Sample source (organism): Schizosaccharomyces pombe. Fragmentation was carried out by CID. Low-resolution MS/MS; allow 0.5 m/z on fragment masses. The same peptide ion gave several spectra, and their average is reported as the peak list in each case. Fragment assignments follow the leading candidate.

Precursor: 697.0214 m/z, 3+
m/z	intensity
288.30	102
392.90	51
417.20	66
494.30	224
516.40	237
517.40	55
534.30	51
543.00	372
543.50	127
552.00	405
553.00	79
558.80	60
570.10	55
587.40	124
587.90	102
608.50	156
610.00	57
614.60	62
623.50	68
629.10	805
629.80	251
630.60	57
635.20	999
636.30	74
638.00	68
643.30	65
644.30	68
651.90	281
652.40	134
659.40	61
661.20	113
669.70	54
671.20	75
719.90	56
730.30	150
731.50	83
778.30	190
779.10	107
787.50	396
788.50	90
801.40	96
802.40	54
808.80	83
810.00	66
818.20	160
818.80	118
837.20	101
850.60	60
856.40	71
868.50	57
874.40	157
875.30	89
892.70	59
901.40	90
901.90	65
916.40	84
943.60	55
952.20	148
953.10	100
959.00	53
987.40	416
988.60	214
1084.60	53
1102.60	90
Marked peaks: 288.30 y2 | 417.20 y3 | 516.40 y4 | 629.10 y5 | 730.30 y6 | 874.40 y8 | 1102.60 y10 | 587.40 y11++ | 818.20 y16++ | 952.20 y19++ | 635.20 y19+++ | 916.40 b10 | 987.40 b11 | 543.00 b12++ | 608.50 b13++ | 651.90 b14++ | 837.20 b18++ | 901.40 b19++ | 856.40 y8-H2O | 778.30 b17-H2O++ | 494.30 b11++ or y14+++ | 552.00 y10++ or b6 | 787.50 y7 or b17++ | 517.40 y4 13C | 875.30 y8 13C | 988.60 b11 13C
Peptide call: ADPGNPGHVAAPMSGTIVEIR
Posterior probability: 99%
PTMs: none; Theoretical neutral mass: 2088.0422 Da; Cleavages seen: 12 of 20; Protein: Pyruvate carboxylase (pyr1, Q9UUE1); Position in protein: 1109-1129; Order not fixed by the main ion series: A1-D2, P3-N5, P6-A10, I20-R21